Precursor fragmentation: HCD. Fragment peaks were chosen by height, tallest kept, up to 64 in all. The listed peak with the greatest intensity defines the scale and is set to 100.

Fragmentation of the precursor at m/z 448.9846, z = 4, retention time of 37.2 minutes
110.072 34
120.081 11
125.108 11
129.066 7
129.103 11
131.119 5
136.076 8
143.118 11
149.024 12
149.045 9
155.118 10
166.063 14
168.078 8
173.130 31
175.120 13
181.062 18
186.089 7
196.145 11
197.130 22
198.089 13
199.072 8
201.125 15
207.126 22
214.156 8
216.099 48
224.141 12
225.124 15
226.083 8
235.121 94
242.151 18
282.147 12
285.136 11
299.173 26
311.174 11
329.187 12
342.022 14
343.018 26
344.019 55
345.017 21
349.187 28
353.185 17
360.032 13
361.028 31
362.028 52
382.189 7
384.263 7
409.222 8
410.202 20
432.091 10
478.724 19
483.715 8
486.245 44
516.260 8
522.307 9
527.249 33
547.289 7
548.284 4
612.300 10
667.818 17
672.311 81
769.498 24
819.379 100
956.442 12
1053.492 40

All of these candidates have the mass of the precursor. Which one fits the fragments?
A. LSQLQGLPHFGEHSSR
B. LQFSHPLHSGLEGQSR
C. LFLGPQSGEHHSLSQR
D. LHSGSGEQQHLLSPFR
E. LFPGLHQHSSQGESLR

Option A. b and y ions with a match: 12 for A, 2 for B, 1 for C, 1 for D and 1 for E.

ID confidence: near certain
Assignments:
m/z 819.379: y7
m/z 672.311: y6
m/z 486.245: y4
m/z 1053.492: y9
m/z 110.072: immonium H
m/z 527.249: y9(2+)
m/z 173.130: a2
m/z 349.187: y3
m/z 299.173: internal-LQG
m/z 478.724: y8(2+)
m/z 667.818: y12-NH3(2+)
m/z 201.125: b2
m/z 175.120: y1
m/z 329.187: b3
m/z 956.442: y8
m/z 120.081: immonium F
m/z 311.174: b3-H2O
m/z 612.300: y11(2+)
m/z 382.189: internal-PHF